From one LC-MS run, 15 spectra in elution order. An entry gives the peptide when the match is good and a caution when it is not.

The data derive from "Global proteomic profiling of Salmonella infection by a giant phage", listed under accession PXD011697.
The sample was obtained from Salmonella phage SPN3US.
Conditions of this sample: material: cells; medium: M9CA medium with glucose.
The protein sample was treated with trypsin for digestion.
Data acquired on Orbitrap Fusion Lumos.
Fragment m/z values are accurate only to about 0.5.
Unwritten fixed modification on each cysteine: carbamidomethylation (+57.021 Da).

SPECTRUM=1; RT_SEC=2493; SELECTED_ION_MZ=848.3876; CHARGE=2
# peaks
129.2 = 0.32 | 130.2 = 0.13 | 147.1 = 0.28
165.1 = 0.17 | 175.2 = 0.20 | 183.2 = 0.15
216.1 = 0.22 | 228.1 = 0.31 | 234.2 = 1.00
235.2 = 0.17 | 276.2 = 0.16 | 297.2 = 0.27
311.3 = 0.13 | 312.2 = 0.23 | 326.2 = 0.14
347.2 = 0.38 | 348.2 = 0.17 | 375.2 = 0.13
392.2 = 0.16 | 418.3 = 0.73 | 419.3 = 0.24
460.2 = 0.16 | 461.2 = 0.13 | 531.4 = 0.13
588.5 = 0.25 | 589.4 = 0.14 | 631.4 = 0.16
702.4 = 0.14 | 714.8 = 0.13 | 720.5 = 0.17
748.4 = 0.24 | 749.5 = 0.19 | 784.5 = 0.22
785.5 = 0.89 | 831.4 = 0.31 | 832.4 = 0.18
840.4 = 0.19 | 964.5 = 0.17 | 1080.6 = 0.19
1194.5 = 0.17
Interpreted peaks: 147.1 -> y1 +K | 234.2 -> y2 +S | 418.3 -> y4 +AI | 531.4 -> y5 +L | 748.4 -> y7 +CG | 964.5 -> y9 +SE | 228.1 -> b2 +LN | 375.2 -> b3 +M[+15.9949] | 129.2 -> y1-H2O | 216.1 -> y2-H2O | 347.2 -> a3 or y3 | 588.5 -> y6 or y11-H2O²⁺ | 419.3 -> y4 13C
Leading candidate: LNM[+15.9949]QNDSECGLAISK
Assignment confidence: very strong, 99%
Calculated mass: 1694.7604 Da | Protein's organism: Salmonella phage

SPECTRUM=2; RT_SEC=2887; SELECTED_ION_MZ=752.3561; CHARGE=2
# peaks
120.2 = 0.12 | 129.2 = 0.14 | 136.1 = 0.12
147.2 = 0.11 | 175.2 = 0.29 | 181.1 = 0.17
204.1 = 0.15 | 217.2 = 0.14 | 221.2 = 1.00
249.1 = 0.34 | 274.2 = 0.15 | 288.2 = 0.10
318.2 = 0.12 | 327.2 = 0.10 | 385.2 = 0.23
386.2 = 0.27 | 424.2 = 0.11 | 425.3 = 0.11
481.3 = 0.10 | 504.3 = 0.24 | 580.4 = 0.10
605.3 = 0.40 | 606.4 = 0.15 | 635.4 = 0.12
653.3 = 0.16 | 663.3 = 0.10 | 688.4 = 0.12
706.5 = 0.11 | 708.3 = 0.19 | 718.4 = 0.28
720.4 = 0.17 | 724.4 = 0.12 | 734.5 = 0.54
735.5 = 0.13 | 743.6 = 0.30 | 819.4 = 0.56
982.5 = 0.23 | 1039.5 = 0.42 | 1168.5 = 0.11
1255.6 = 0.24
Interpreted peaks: 175.2 -> y1 +R | 504.3 -> y4 +TNN | 605.3 -> y5 +T | 718.4 -> y6 +L | 819.4 -> y7 +T | 1039.5 -> y9 +GY | 1168.5 -> y10 +E | 1255.6 -> y11 +S | 249.1 -> b2 +TF | 385.2 -> y3-H2O | 386.2 -> y3-NH3 | 318.2 -> b3-H2O | 221.2 -> a2 | 982.5 -> y8 or b9-H2O | 743.6 -> p-H2O²⁺ | 120.2 -> immonium F | 136.1 -> immonium Y | 606.4 -> y5 13C
Leading candidate: TFSEGYTLTTNNR
Assignment confidence: very strong, 99%
Calculated mass: 1502.7001 Da

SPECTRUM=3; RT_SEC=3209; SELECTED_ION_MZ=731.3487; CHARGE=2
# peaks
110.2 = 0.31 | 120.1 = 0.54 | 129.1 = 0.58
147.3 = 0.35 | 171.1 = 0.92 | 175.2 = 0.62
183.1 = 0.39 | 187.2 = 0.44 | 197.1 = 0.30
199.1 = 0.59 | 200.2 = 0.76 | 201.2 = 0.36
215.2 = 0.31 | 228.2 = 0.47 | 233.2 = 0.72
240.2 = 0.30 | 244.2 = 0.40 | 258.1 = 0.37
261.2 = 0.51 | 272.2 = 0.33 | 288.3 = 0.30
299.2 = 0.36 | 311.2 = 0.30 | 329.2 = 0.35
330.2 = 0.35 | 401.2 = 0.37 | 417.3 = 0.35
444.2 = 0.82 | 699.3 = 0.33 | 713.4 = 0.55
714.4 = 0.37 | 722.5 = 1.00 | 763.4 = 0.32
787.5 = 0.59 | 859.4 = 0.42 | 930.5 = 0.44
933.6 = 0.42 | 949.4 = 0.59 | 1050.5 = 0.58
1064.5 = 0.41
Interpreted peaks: 175.2 -> y1 +R | 763.4 -> y6 | 949.4 -> y8 +GE | 1050.5 -> y9 +T | 228.2 -> b2 +QV | 299.2 -> b3 +A | 699.3 -> b7 | 200.2 -> a2 | 722.5 -> p-H2O²⁺
Leading candidate: QVALTGEGWDTER
Assignment confidence: very strong, 99%
Calculated mass: 1460.6896 Da

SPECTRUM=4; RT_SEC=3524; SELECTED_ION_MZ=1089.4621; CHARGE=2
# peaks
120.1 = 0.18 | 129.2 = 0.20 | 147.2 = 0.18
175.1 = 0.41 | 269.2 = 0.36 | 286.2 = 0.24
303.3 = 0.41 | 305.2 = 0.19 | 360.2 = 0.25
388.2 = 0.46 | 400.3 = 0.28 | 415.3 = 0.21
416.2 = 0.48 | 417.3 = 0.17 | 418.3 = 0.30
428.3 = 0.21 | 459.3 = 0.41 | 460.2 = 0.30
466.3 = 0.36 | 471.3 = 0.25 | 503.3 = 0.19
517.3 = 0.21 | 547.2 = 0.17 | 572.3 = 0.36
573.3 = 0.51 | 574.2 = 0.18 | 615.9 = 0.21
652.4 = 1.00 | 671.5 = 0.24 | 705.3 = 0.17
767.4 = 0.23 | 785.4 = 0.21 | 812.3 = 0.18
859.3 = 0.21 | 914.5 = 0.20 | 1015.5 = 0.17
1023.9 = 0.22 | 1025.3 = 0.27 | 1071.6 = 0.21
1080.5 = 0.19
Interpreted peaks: 175.1 -> y1 +R | 303.3 -> y2 +Q | 466.3 -> y3 +Y | 652.4 -> y5 +GE | 767.4 -> y6 +D | 914.5 -> y7 +F | 1015.5 -> y8 +T | 286.2 -> b3 +MPG | 400.3 -> b5 +GG | 547.2 -> b6 +F | 705.3 -> b8 +SA | 1080.5 -> p-H2O²⁺ | 120.1 -> immonium F
Leading candidate: MPGGGFSAGTGGGETFDGEYQR
Assignment confidence: very strong, 99%
Calculated mass: 2176.9120 Da

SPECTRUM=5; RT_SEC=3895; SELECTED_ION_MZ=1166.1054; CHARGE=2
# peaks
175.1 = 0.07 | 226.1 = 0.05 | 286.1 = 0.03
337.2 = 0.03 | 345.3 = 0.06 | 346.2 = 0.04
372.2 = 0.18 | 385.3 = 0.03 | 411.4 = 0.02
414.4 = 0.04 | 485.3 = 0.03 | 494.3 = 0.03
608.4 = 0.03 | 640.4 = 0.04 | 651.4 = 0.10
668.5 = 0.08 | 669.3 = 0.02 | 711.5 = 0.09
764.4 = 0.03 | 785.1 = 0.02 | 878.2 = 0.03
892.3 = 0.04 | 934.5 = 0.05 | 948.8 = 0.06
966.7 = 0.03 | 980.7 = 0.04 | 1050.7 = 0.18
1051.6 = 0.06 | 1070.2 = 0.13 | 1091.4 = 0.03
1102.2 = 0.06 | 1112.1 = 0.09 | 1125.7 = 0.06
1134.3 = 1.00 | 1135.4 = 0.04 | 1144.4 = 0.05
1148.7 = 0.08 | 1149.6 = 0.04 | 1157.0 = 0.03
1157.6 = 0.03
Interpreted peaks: 372.2 -> y3 +PQK | 485.3 -> y4 +L | 414.4 -> b3 +TRR | 640.4 -> b5 +PE | 494.3 -> b4-NH3 | 711.5 -> a6
Leading candidate: TRRPEVM[+15.9949]GGLGGFGALCALPQK
Assignment confidence: weak, 60%
Runners-up: other [weak, 40%]

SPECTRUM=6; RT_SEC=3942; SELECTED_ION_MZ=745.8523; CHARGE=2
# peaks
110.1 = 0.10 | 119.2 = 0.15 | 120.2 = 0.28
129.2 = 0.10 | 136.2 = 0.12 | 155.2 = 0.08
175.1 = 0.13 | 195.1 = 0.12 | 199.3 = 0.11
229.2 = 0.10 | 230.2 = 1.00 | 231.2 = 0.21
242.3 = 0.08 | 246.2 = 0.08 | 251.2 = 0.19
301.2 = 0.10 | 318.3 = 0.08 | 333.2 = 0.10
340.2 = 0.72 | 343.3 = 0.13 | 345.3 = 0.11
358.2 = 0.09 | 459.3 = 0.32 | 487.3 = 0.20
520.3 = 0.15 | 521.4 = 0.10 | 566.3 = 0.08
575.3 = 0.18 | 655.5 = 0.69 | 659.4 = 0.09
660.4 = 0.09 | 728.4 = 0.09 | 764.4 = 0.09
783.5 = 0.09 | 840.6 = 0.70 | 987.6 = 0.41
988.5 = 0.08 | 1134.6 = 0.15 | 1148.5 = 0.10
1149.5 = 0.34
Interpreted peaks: 318.3 -> y3 +NGK | 520.3 -> y5 +AM | 764.4 -> y7 +ED | 1148.5 -> y11 | 230.2 -> b2 +TQ | 343.3 -> b3 +L | 129.2 -> y1-H2O | 301.2 -> y3-NH3
Leading candidate: TQLPGMVEDAMNGK
Assignment confidence: strong, 90%
Calculated mass: 1489.6905 Da

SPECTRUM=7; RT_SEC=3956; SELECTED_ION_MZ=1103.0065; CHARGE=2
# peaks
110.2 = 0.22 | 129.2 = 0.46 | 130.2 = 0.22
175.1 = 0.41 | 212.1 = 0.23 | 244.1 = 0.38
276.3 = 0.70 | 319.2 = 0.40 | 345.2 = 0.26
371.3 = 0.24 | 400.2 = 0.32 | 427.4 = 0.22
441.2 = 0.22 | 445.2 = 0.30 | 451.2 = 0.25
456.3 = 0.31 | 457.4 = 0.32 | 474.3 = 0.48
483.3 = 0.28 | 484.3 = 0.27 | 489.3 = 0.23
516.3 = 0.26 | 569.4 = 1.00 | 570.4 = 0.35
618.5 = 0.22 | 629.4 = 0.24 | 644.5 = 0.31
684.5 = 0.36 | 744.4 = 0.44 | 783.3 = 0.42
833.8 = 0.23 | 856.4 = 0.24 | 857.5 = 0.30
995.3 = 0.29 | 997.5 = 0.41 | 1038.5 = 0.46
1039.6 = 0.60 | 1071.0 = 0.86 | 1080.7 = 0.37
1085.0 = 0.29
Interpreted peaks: 175.1 -> y1 +R | 319.2 -> y3 +GS | 456.3 -> y4 +H | 569.4 -> y5 +L | 684.5 -> y6 +D | 783.3 -> y7 +V | 997.5 -> y9 +TI | 857.5 -> y15²⁺ | 995.3 -> y18²⁺ +AGM[+15.9949] | 345.2 -> b4 | 110.2 -> immonium H | 570.4 -> y5 13C
Leading candidate: TDAGM[+15.9949]FDVSHMTIVDLHGSR
Assignment confidence: moderate, 75%
Runners-up: TDAGMFDVSHM[+15.9949]TIVDLHGSR [very weak, 25%]
The peaks do not settle the modification site.

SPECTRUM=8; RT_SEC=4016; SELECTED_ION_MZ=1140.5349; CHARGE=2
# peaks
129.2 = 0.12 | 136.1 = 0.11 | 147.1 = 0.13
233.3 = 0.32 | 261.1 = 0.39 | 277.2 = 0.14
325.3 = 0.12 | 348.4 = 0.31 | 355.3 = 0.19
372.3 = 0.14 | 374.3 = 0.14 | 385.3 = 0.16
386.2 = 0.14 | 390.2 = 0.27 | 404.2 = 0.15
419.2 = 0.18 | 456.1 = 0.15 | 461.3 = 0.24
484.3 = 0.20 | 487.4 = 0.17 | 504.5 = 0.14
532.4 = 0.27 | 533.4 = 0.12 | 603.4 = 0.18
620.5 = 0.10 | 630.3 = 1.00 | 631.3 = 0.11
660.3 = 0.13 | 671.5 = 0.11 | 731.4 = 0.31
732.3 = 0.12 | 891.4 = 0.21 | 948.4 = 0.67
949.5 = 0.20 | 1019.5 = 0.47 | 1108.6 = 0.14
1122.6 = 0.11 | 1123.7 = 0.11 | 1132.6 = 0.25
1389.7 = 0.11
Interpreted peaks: 147.1 -> y1 +K | 404.2 -> y3 +QE | 630.3 -> y5 +PE | 948.4 -> y8 +GCT | 1019.5 -> y9 +A | 1132.6 -> y10 +L | 261.1 -> b2 +LF | 390.2 -> b3 +E | 461.3 -> b4 +A | 532.4 -> b5 +A | 603.4 -> b6 +A | 129.2 -> y1-H2O | 372.3 -> b3-H2O | 233.3 -> a2 | 731.4 -> y6 or b7 | 891.4 -> y7 or b8 | 1389.7 -> b14 or y13 | 631.3 -> y5 13C | 949.5 -> y8 13C
Leading candidate: LFEAAAQCSGILAGCTPEQEK
Assignment confidence: moderate, 65%
Runners-up: LFEAAAQCSGLLAGCTPEQEK [very weak, 35%]
Leucine and isoleucine cannot be told apart here.

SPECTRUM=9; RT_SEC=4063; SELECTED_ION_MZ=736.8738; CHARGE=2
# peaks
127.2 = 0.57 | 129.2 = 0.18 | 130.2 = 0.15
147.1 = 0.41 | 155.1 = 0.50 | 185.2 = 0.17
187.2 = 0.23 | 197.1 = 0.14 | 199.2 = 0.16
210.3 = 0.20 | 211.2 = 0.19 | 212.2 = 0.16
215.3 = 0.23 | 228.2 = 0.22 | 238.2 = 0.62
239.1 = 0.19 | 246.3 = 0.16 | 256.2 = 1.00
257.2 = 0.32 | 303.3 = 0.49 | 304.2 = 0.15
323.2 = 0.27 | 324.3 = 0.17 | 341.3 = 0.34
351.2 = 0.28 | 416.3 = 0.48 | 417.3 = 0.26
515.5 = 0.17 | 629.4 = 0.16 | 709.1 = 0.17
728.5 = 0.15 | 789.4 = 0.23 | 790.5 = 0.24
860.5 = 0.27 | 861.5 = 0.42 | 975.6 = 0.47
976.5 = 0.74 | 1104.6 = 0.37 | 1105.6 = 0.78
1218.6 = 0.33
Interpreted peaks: 147.1 -> y1 +K | 246.3 -> y2 +V | 303.3 -> y3 +G | 416.3 -> y4 +L | 515.5 -> y5 +V | 629.4 -> y6 +N | 789.4 -> y7 +C | 860.5 -> y8 +A | 975.6 -> y9 +D | 1104.6 -> y10 +E | 155.1 -> b2 +GP | 256.2 -> b3 +T | 129.2 -> y1-H2O | 238.2 -> b3-H2O | 351.2 -> b4-H2O | 127.2 -> a2 | 228.2 -> a3 or y2-H2O
Leading candidate: GPTLEDACNVLGVK
Assignment confidence: very strong, 99%
Calculated mass: 1471.7341 Da

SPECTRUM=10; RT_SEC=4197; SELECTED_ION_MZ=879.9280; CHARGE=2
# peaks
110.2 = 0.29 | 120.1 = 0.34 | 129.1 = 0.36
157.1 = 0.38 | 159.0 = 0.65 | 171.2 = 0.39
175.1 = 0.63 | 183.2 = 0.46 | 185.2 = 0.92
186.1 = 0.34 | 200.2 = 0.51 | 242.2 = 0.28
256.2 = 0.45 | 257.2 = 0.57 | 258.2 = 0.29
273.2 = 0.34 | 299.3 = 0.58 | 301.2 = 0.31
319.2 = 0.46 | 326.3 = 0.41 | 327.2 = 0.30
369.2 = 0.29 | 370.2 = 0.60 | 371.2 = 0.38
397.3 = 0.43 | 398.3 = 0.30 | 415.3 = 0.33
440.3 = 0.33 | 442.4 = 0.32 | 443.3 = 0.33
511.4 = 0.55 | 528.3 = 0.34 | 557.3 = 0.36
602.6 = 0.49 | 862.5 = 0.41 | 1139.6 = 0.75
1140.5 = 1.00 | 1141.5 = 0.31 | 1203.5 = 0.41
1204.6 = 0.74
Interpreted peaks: 175.1 -> y1 +R | 1203.5 -> y10 | 602.6 -> y10²⁺ | 185.2 -> b2 +LA | 256.2 -> b3 +A | 370.2 -> b4 +N | 157.1 -> a2 | 528.3 -> a5 | 159.0 -> immonium W
Leading candidate: LAANWPLEQDDM[+15.9949]LAR
Assignment confidence: strong, 90%
Calculated mass: 1757.8407 Da

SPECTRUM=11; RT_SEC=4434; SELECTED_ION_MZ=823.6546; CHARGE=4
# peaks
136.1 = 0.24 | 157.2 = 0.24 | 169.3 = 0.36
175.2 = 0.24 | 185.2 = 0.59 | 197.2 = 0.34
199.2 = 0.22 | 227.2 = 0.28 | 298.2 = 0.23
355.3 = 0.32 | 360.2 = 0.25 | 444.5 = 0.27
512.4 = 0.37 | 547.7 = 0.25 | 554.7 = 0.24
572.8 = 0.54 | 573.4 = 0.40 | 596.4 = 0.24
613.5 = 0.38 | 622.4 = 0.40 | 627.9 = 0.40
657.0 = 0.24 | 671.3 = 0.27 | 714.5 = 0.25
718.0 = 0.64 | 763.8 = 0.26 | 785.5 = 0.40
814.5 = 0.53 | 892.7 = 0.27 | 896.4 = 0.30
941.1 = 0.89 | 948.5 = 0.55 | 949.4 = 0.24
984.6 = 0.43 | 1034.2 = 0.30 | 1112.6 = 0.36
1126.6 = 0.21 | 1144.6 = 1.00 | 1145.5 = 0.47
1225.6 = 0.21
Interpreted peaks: 175.2 -> y1 +R | 444.5 -> y4 +PTA | 573.4 -> y5 +E | 896.4 -> y8 +AHD | 714.5 -> y13²⁺ | 763.8 -> y14²⁺ +V | 892.7 -> y17²⁺ +SAV | 941.1 -> y18²⁺ +P | 627.9 -> y18³⁺ | 984.6 -> y19²⁺ +S | 1034.2 -> y20²⁺ +V | 185.2 -> b2 +IA | 298.2 -> b3 +L | 1126.6 -> b12 | 1225.6 -> b13 +V | 671.3 -> y6-NH3 | 157.2 -> a2 or y1-H2O | 657.0 -> y12²⁺ or y19³⁺
Leading candidate: IALPGDNTADSAVVSPSAVVDETSVAHDEPTAR
Assignment confidence: strong, 90%
Calculated mass: 3290.5903 Da

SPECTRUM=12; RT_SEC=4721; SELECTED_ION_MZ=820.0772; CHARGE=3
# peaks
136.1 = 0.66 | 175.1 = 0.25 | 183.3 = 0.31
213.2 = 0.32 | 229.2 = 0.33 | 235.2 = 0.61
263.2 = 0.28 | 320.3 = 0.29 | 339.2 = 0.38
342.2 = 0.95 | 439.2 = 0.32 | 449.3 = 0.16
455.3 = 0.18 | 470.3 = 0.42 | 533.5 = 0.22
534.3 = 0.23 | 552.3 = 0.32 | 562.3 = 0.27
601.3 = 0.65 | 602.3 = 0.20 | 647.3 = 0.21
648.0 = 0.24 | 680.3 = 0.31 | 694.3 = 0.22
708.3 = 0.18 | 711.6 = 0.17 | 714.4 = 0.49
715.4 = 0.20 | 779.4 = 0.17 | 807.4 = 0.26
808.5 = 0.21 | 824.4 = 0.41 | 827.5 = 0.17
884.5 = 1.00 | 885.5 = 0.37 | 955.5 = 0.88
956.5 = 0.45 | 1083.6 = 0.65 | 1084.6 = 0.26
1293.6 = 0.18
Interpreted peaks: 175.1 -> y1 +R | 470.3 -> y4 +GTH | 601.3 -> y5 +M | 714.4 -> y6 +I | 827.5 -> y7 +L | 884.5 -> y8 +G | 955.5 -> y9 +A | 1083.6 -> y10 +Q | 1293.6 -> y12 +PI | 647.3 -> y12²⁺ | 263.2 -> b2 +VY | 320.3 -> b3 +G | 824.4 -> b7 | 694.3 -> b6-NH3 | 235.2 -> a2 | 455.3 -> a4 | 779.4 -> b14-H2O²⁺ or b14-NH3²⁺ | 807.4 -> b7-NH3 or b15-H2O²⁺ | 136.1 -> immonium Y | 602.3 -> y5 13C | 715.4 -> y6 13C | 885.5 -> y8 13C | 956.5 -> y9 13C | 1084.6 -> y10 13C
Leading candidate: VYGYNNIPDEPIQAGLIMGTHR
Assignment confidence: very strong, 99%
Calculated mass: 2457.2111 Da

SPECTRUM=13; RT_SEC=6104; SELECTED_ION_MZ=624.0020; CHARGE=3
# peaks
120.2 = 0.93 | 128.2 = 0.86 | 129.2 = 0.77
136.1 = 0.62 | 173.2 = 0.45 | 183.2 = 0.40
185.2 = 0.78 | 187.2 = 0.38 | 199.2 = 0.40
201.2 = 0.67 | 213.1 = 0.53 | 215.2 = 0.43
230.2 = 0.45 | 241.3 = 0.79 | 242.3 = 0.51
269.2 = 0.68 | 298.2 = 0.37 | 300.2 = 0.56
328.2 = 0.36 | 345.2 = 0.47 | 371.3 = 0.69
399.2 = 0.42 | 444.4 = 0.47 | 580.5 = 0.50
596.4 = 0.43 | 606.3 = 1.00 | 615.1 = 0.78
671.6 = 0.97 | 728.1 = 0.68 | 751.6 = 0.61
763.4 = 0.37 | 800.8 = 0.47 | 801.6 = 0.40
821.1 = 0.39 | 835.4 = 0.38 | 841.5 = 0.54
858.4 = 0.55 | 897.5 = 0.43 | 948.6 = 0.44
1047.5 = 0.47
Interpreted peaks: 858.4 -> y8 | 615.1 -> y11²⁺ +QEI | 671.6 -> y12²⁺ +L | 728.1 -> y13²⁺ +L | 763.4 -> y14²⁺ +A | 821.1 -> y15²⁺ +D | 230.2 -> b2 +DN | 345.2 -> b3 +D
Leading candidate: DNDALLQEINAALDKVK
Assignment confidence: strong, 90%
Calculated mass: 1868.9844 Da

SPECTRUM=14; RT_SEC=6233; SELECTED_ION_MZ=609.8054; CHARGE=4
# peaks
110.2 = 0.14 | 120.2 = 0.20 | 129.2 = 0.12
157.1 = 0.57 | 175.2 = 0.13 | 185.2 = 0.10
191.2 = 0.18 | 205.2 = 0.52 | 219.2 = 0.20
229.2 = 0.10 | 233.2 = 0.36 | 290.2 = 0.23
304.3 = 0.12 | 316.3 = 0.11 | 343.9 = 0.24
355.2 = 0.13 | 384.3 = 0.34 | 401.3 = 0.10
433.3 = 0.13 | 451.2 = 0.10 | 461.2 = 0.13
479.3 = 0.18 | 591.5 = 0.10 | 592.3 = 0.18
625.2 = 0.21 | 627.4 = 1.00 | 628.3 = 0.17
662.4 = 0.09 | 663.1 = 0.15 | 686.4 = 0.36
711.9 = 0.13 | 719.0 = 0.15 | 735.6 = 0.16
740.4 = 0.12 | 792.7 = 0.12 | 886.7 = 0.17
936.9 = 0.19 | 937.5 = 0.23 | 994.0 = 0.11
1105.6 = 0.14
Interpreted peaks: 175.2 -> y1 +R | 290.2 -> y2 +D | 686.4 -> y6 | 343.9 -> y6²⁺ | 719.0 -> y12²⁺ | 792.7 -> y13²⁺ +F | 886.7 -> y15²⁺ +ST | 591.5 -> y15³⁺ | 936.9 -> y16²⁺ +T | 625.2 -> y16³⁺ | 663.1 -> y17³⁺ +L | 711.9 -> y18³⁺ +F | 735.6 -> y19³⁺ +A | 233.2 -> b2 +TM | 304.3 -> b3 +A | 451.2 -> b4 +F | 157.1 -> y1-H2O | 433.3 -> b4-H2O | 205.2 -> a2 | 110.2 -> immonium H | 120.2 -> immonium F
Leading candidate: TMAFLTSTFHYLLSHPAIDDR
Assignment confidence: very strong, 99%
Calculated mass: 2435.1944 Da

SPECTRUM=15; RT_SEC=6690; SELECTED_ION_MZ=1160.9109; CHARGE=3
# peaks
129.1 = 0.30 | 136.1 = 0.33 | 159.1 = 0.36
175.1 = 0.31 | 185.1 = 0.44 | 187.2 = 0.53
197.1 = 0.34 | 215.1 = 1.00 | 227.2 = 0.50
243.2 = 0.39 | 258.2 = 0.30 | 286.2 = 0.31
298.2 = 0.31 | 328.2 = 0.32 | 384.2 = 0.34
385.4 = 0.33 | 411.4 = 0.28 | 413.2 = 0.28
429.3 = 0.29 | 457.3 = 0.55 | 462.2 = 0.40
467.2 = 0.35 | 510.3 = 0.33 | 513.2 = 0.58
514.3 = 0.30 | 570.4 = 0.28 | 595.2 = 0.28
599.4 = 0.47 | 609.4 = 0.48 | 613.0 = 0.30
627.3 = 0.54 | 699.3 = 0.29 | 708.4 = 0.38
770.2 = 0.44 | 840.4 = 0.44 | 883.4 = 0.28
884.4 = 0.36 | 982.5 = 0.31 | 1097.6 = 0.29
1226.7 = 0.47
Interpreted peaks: 462.2 -> y3 +WEK | 599.4 -> y4 +H | 840.4 -> y6 +LQ | 570.4 -> y9²⁺ +ALD | 215.1 -> b2 +TL | 328.2 -> b3 +L | 457.3 -> b4 +E | 129.1 -> y1-H2O | 197.1 -> b2-H2O | 627.3 -> b6-H2O | 187.2 -> a2 | 429.3 -> a4 | 1226.7 -> y10 or y23²⁺ | 159.1 -> immonium W
Leading candidate: TLLESTVWVPGSAAEGEAIVEDSALDLQHWEK
Assignment confidence: strong, 90%
Calculated mass: 3479.7096 Da